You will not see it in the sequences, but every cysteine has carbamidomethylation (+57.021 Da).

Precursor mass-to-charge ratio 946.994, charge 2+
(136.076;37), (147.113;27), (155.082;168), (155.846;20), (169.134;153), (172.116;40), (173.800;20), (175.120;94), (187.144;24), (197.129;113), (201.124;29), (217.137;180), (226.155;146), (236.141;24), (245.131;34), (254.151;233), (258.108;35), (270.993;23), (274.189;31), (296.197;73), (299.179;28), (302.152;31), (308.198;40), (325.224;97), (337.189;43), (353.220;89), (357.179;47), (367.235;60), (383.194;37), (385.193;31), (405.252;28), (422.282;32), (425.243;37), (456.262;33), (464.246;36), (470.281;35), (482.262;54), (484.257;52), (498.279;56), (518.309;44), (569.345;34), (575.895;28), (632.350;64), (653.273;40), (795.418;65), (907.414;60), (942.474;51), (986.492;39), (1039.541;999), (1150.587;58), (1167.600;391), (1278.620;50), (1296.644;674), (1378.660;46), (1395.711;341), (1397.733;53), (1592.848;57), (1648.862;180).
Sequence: MIGPVVEQPFYNMLVR
Match confidence: almost certain
Alternatives: none
Molecular formula: C87H137N21O22S2; Theoretical neutral mass: 1891.9688 Da; Bond coverage: 12 of 15; Observed mass: 1891.973 Da; Residues the ladder does not order: M1-I2, P4-V5, M13-L14
What each peak is: 1039.541 [y(8)] | 1296.644 [y(10)] | 1167.600 [y(9)] | 1395.711 [y(11)] | 254.151 [internal GPV] | 217.137 [a(2)] | 1648.862 [y(14)] | 155.082 [internal GP] | 169.134 [internal PV-CO] | 197.129 [internal PV] | 175.120 [y(1)] | 353.220 [internal GPVV] | 296.197 [internal PVV] | 795.418 [y(6)] | 632.350 [y(5)] | 367.235 [internal IGPV] | 1150.587 [y(9)-NH3] | 498.279 [b(5)] | 942.474 [y(7)] | 1278.620 [y(10)-H2O] | 357.179 [internal VEQ] | 1378.660 [y(11)-NH3] | 518.309 [y(4)] | 653.273 [internal PFYNM] | 136.076 [imm Y] | 425.243 [internal PVVE] | 470.281 [a(5)] | 258.108 [internal EQ] | 245.131 [b(2)] | 302.152 [b(3)] | 274.189 [y(2)]

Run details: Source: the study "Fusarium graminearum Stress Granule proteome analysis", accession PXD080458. Biological source: Fusarium graminearum. Sample details: extract: stress granule-enriched fraction. Proteolytic enzyme: trypsin. Data were collected on Q Exactive.